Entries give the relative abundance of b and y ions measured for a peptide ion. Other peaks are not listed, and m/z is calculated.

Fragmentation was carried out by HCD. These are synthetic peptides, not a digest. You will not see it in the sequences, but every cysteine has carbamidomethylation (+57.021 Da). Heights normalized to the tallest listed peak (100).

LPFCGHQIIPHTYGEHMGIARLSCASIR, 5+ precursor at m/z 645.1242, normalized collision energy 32
175.119 57 y1
211.144 43 b2
358.213 8 b3
420.695 94 b7++
477.237 47 b8++
491.259 14 y13+++
517.282 11 y9++
518.243 7 b4
533.779 11 b9++
553.280 23 y15+++
602.335 100 y11++
607.635 13 y16+++
641.317 34 y17+++
667.855 72 y12++
673.650 12 b17+++
687.004 44 y18+++
712.324 25 b6
719.354 92 y19+++
736.385 35 y13++
806.419 23 y7
829.417 46 y15++
837.430 10 y22+++
840.382 39 b7
910.948 47 y16++
953.466 39 b8
955.467 13 y25+++
961.472 73 y17++
1030.002 13 y18++
1078.528 28 y19++
1191.612 10 y21++

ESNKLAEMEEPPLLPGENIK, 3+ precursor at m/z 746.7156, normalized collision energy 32
147.113 23 y1
217.082 6 b2
260.197 4 y2
329.182 7 y6++
459.220 4 b4
490.792 15 y9++
539.319 100 y10++
572.304 22 b5
643.341 5 b6
657.357 85 y6
678.311 4 b12++
770.441 26 y7
772.384 14 b7
883.525 5 y8
980.578 31 y9
1032.467 6 b9
1077.630 23 y10
1161.509 14 b10

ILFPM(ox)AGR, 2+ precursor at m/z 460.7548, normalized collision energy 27
175.119 16 y1
227.175 87 b2
274.136 54 y5++
347.671 52 y6++
404.213 10 y7++
547.266 100 y5
694.334 56 y6
807.418 17 y7